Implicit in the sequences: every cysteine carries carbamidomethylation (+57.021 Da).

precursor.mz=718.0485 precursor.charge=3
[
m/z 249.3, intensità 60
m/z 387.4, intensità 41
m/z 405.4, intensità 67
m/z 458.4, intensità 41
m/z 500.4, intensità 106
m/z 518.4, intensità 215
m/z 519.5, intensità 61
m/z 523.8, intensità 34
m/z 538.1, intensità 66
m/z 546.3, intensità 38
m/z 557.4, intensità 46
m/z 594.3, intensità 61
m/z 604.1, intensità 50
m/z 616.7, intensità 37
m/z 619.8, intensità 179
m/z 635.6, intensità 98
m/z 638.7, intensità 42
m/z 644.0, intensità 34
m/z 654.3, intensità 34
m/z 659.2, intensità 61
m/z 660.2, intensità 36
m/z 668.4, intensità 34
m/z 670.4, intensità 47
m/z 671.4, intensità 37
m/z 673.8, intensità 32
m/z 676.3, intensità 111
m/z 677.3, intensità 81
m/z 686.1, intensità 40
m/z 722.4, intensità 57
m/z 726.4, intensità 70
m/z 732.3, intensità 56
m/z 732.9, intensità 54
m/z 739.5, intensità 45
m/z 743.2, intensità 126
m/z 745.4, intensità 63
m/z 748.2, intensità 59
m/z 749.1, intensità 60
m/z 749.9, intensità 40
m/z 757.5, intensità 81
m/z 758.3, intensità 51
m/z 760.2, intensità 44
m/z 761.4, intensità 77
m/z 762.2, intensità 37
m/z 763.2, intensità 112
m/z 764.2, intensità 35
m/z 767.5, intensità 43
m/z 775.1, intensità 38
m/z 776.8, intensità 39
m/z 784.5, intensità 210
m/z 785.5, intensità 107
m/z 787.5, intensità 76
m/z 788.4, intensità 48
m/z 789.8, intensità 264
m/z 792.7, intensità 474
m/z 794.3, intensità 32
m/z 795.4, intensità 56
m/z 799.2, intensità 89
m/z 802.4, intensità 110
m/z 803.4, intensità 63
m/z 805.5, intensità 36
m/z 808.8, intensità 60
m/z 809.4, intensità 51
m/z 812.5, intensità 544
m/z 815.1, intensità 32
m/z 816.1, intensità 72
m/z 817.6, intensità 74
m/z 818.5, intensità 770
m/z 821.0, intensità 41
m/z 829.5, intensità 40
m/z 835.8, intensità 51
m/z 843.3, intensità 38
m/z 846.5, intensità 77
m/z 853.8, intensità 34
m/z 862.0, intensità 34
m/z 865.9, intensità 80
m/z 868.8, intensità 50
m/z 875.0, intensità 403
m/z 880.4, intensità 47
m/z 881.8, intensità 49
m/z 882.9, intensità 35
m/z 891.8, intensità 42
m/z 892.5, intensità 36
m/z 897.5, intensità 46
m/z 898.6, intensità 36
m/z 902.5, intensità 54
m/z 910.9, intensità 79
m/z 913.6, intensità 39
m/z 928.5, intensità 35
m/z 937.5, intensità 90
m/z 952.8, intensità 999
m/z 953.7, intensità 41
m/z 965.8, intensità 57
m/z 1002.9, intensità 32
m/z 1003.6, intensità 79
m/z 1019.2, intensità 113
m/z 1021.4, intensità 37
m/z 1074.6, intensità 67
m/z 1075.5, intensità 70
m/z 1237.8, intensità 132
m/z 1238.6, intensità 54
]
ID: DAQELLEKFYIGNLLRTE
Conf.: 99%
PTMs: none
Calculated monoisotopic mass: 2151.1212 Da
Precursor mass error: +1.2 ppm
Matched intensity: 34%
Source protein: Probable cytochrome b5 2 (oca8, Q9USM6)
Location: 65-82
Identified fragments: 249.3 (y2) | 500.4 (y4-H2O) | 518.4 (y4) | 519.5 (y4 iso1) | 557.4 (b5) | 619.8 (b10²⁺) | 635.6 (b16³⁺) | 670.4 (b6) | 676.3 (b11²⁺) | 745.4 (y6) | 784.5 (y7-H2O) | 785.5 (y7-H2O iso1) | 789.8 (y13-H2O²⁺ or y13-NH3²⁺) | 802.4 (y7) | 803.4 (y7 iso1) | 952.8 (b16²⁺) | 1019.2 (y17²⁺) | 1074.6 (b9) | 1237.8 (b10) | 1238.6 (b10 iso1)

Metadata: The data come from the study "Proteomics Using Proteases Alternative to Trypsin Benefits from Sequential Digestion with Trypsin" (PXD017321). The sample is from Schizosaccharomyces pombe OY26. Sample details: strain: oy26; material: whole cell lysate; extract: in-gel digest with AspN. The peptides come from proteins digested with Asp-N. MS/MS on LTQ Orbitrap Elite, fragmentation by CID. Fragment masses are of low resolution, good to about 0.5 m/z.